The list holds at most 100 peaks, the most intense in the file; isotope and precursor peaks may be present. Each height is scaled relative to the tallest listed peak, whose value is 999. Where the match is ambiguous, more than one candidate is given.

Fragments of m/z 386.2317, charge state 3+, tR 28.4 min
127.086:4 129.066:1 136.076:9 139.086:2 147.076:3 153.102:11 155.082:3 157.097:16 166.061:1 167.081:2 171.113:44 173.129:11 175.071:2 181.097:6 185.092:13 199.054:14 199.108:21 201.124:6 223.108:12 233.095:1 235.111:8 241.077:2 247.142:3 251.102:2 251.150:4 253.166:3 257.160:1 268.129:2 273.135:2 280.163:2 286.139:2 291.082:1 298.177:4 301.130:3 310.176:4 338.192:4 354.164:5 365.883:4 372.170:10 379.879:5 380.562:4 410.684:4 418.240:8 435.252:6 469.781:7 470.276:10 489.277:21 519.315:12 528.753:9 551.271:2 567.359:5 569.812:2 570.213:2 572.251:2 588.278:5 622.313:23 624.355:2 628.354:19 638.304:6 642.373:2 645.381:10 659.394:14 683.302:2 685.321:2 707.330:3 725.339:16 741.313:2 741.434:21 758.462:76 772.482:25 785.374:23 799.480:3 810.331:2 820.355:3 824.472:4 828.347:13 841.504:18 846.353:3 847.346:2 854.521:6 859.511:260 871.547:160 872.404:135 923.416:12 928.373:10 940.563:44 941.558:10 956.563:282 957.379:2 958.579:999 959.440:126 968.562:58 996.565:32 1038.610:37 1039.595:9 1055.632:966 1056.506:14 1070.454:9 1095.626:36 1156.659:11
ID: TPSLIRAGSRV (99%)
Mods: none; Formula: C49H89N17O15; Precursor error: +0.7 ppm; Intensity explained: 66%; Cleavages seen: 8 of 10; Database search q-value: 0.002; Taxon: Homo sapiens; Neutral mass: 1155.673 Da; Residues whose order the peaks leave open: G8-R10
Identified fragments: 958.579 y9, 1055.632 y10, 871.547 y8, 758.462 y7, 940.563 y9-H2O, 171.113 a2, 1038.610 y10-NH3, 199.108 b2, 489.277 y5, 741.434 y7-NH3, 628.354 y6-NH3, 157.097 PS-CO internal, 185.092 PS internal, 519.315 y10-H2O^2+, 173.129 SL-CO internal, 645.381 y6, 941.558 y9-H2O M+1, 1039.595 b10, 418.240 y4, 201.124 SL internal, 181.097 b2-H2O, 854.521 y8-NH3, 567.359 PSLIR internal, 298.177 PSL internal, 167.081 PS-H2O internal, 280.163 PSL-H2O internal, 268.129 b3-H2O, 286.139 b3, 257.160 y2-NH3, 129.066 AG internal

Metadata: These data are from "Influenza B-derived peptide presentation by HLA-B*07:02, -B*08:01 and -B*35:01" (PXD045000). Taxonomy: Homo sapiens. Undigested sample; no protease applied. Mass spectrometer used: Q Exactive.